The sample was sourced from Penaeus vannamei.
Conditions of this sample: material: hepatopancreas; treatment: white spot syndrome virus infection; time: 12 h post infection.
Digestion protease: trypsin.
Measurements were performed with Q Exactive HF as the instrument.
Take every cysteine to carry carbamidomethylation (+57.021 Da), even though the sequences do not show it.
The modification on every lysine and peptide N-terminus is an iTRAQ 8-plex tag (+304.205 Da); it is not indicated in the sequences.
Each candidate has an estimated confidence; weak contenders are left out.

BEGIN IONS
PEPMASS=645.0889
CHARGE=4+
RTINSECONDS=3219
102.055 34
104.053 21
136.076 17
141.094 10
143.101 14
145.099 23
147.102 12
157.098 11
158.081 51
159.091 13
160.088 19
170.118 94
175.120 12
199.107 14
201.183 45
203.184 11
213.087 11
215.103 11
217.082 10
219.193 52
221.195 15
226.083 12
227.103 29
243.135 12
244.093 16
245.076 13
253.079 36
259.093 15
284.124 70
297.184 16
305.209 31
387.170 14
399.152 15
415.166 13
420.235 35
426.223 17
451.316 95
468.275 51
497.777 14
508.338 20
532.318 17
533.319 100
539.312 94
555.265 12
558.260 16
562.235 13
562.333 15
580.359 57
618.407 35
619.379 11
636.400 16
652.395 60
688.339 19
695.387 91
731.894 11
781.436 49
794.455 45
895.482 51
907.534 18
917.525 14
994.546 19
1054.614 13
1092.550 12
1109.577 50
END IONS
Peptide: YALENVDPEGMFLVDEK
Reliability: very strong
Formula: C102[13C]14H181N25[15N]2O36S; Monoisotopic mass: 2576.3294 Da; Error: -1.1 ppm; Explained intensity: 49%; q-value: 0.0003; Protein: Neural-cadherin (C7M84_013360, A0A3R7PEK9); Residues: 353-369; Taxon: Penaeus vannamei; Observed mass: 2576.326 Da; Order taken from the database: P8-M11
Fragment assignments:
m/z 451.316: y1
m/z 580.359: y2
m/z 695.387: y3
m/z 794.455: y4
m/z 907.534: y5
m/z 1054.614: y6
m/z 468.275: b1
m/z 539.312: b2
m/z 652.395: b3
m/z 781.436: b4
m/z 895.482: b5
m/z 994.546: b6
m/z 1109.577: b7
m/z 1092.550: b7-NH3
m/z 284.124: internal-PEG
m/z 399.152: internal-DPEG
m/z 415.166: internal-PEGM
m/z 562.235: internal-PEGMF
m/z 102.055: Imm-E
m/z 104.053: Imm-M
m/z 136.076: Imm-Y
m/z 305.209: tag ion